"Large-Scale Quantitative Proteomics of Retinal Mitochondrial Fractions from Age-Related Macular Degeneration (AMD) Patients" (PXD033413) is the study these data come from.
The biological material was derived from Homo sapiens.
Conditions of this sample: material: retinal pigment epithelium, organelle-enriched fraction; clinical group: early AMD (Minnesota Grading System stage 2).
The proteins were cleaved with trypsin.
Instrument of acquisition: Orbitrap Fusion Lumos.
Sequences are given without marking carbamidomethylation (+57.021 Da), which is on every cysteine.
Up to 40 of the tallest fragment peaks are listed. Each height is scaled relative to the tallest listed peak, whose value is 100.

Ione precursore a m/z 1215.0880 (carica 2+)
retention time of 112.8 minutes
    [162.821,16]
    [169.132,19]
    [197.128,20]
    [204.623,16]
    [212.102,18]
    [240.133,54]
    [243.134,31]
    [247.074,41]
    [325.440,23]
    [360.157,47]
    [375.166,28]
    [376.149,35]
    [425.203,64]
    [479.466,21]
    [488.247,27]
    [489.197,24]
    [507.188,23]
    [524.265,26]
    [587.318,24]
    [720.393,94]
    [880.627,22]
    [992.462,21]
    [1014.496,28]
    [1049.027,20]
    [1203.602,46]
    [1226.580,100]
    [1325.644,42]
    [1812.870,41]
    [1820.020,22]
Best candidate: MDLEKPNYIVPDYMPVVYDK (0.99)
Mods: none
Chemical formula: C112H169N23O33S2
Mass error: -3.3 ppm
Intensity explained: 78%
Backbone bonds with an ion: 10 of 19
From protein: Cytoplasmic dynein 1 heavy chain 1 (DYNC1H1, Q14204)
Position in protein: 3113-3132
Observed mass: 2428.161 Da
Peak labels: y(3) at 425.203, y(4) at 524.265, y(6) at 720.393, y(8) at 1014.496, y(10) at 1226.580, y(11) at 1325.644, y(15) at 1812.870, b(2) at 247.074, b(3) at 360.157, b(4) at 489.197, b(10) at 1203.602, internal VP-CO at 169.132, internal VP at 197.128, internal PN at 212.102, internal LE at 243.134, internal PNY at 375.166, internal PDY at 376.149, internal PNYI at 488.247, internal PDYM at 507.188, internal PNYIV at 587.318